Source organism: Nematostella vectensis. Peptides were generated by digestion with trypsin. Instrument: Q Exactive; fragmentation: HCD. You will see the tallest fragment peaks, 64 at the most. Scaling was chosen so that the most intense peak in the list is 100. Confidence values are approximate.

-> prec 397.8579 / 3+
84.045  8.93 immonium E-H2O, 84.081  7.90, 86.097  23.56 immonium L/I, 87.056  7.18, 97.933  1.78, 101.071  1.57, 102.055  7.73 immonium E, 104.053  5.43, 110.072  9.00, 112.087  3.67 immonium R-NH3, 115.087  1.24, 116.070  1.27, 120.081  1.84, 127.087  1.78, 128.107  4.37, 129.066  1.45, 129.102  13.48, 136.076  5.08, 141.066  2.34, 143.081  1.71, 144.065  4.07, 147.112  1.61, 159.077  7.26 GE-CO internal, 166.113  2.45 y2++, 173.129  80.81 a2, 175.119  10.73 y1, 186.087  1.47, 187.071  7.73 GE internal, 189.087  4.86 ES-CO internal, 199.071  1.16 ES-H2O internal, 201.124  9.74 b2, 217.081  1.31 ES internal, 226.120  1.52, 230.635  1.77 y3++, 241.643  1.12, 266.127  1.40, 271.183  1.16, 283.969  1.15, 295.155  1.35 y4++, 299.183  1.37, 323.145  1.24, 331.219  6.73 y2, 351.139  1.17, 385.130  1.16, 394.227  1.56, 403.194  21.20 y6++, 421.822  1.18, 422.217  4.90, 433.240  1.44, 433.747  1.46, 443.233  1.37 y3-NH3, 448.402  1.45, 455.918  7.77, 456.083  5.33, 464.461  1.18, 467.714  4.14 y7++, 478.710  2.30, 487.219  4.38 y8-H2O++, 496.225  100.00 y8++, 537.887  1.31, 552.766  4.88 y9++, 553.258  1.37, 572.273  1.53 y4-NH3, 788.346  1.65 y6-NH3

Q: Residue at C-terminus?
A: Arginine, symbol R.

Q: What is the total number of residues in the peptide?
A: 10 amino acid residues.

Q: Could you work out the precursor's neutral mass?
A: 1190.552 Da, found by subtracting 1.00728 from the m/z and multiplying the difference by 3.

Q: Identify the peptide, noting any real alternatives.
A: SLGESEEERR
ID confidence: secure

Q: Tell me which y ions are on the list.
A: y1, y2, y3, y4, y6, y7, y8 and y9.